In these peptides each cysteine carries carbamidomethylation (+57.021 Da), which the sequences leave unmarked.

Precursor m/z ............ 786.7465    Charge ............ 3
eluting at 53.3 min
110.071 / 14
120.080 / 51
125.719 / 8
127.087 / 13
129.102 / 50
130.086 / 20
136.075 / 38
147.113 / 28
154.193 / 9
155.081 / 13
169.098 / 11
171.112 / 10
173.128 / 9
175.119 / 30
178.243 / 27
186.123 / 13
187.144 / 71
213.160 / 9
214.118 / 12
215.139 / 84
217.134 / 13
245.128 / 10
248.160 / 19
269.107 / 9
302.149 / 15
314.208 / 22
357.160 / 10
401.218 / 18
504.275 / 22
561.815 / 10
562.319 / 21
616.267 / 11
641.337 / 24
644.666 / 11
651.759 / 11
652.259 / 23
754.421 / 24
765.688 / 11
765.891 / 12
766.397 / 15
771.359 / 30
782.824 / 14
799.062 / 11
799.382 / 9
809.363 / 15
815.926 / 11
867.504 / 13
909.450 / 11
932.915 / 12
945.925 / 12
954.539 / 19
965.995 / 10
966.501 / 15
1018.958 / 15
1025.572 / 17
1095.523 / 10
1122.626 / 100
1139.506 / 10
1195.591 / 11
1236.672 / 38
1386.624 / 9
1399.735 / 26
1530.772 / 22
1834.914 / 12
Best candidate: TLVNPFGVMYNPASILHTVER
Certainty: 0.99
Modified residues: none
Formula: C107H168N28O30S
Calculated mass: 2357.2202 Da
Precursor mass error: -1.1 ppm
Share of listed intensity explained: 61%
Precursor neutral mass: 2357.218 Da
Stretches of unproven order: T1-L2, P5-V8, T18-E20
Fragment annotation: 1122.626: y10+ | 215.139: b2+ | 187.144: a2+ | 120.080: immonium F | 136.075: immonium Y | 1236.672: y11+ | 175.119: y1+ | 1399.735: y12+ | 641.337: y5+ | 754.421: y6+ | 314.208: b3+ | 1530.772: y13+ | 504.275: y4+ | 954.539: y8+ | 401.218: int PFGV | 1025.572: y9+ | 966.501: y17++ isotope | 766.397: y13++ isotope | 302.149: int PFG | 110.071: immonium H | 186.123: int VN-CO | 867.504: y7+ | 217.134: int PF-CO | 765.891: y13++ | 214.118: int VN | 169.098: int PA | 245.128: int PF | 965.995: y17++ | 561.815: y10++ | 213.160: int LV

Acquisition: Organism: Prevotella intermedia ATCC 25611 = DSM 20706. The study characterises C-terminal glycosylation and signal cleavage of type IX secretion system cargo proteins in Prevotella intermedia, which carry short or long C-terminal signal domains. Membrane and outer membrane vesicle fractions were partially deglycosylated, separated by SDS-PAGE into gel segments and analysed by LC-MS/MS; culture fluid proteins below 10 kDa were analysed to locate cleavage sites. The enzyme used for digestion was trypsin. These spectra were measured on Orbitrap Fusion Lumos.